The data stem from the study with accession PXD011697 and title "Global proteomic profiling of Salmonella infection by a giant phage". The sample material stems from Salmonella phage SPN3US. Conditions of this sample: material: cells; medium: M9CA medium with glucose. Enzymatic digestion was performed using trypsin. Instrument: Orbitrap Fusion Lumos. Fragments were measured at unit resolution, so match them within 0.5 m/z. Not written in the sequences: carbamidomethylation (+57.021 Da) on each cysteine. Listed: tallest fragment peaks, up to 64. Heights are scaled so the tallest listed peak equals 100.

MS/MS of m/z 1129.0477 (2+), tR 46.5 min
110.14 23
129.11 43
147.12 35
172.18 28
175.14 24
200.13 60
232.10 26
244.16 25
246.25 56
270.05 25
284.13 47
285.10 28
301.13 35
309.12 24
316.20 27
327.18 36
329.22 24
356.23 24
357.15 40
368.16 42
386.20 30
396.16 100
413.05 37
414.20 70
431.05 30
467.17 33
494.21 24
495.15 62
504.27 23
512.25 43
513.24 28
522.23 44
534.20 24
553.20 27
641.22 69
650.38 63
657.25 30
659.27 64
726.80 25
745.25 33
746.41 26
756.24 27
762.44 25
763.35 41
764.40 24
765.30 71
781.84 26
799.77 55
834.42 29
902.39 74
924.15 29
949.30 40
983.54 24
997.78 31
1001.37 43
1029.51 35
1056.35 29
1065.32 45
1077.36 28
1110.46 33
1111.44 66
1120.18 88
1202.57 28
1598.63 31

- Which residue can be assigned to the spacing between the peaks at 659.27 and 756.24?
  Difference 96.97, in line with proline (P) (residue mass 97.05).

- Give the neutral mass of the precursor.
  M = (m/z − 1.00728) × 2 = 2256.081 Da.

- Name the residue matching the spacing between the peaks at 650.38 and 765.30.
  They sit 114.92 apart, and that matches aspartate (D) (residue mass 115.03).

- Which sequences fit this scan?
  #1 QASGSVEPEGIHYHDKFEVK | 0.99

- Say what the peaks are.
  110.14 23 immonium H
129.11 43 y(1)-H2O
147.12 35 y(1)
172.18 28 a(2)
175.14 24 n/a
200.13 60 b(2)
232.10 26 n/a
244.16 25 n/a
246.25 56 y(2)
270.05 25 b(3)-NH3
284.13 47 n/a
285.10 28 n/a
301.13 35 n/a
309.12 24 n/a
316.20 27 a(4)
327.18 36 b(4)-NH3
329.22 24 n/a
356.23 24 n/a
357.15 40 n/a
368.16 42 n/a
386.20 30 n/a
396.16 100 n/a
413.05 37 b(5)-H2O
414.20 70 b(5)-NH3
431.05 30 b(5)
467.17 33 n/a
494.21 24 n/a
495.15 62 n/a
504.27 23 y(4)-H2O
512.25 43 b(6)-H2O
513.24 28 n/a
522.23 44 y(4)
534.20 24 n/a
553.20 27 n/a
641.22 69 b(7)-H2O
650.38 63 y(5)
657.25 30 n/a
659.27 64 b(7)
726.80 25 n/a
745.25 33 n/a
746.41 26 n/a
756.24 27 b(8)
762.44 25 n/a
763.35 41 n/a
764.40 24 n/a
765.30 71 y(6)
781.84 26 n/a
799.77 55 y(13)++
834.42 29 n/a
902.39 74 y(7)
924.15 29 n/a
949.30 40 n/a
983.54 24 n/a
997.78 31 n/a
1001.37 43 n/a
1029.51 35 y(18)++
1056.35 29 n/a
1065.32 45 y(8) or y(19)++
1077.36 28 n/a
1110.46 33 n/a
1111.44 66 n/a
1120.18 88 precursor-H2O++
1202.57 28 y(9)
1598.63 31 y(13)

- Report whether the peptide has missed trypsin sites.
  1, namely after K16.

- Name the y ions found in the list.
  y1, y2, y4, y5, y6, y7, y9, y13 and y18.

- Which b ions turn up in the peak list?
  b2, b5, b7 and b8.

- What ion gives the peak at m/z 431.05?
  Assignment for m/z 431.05: b(5), i.e. the first 5 residues (QASGS), charge 1+.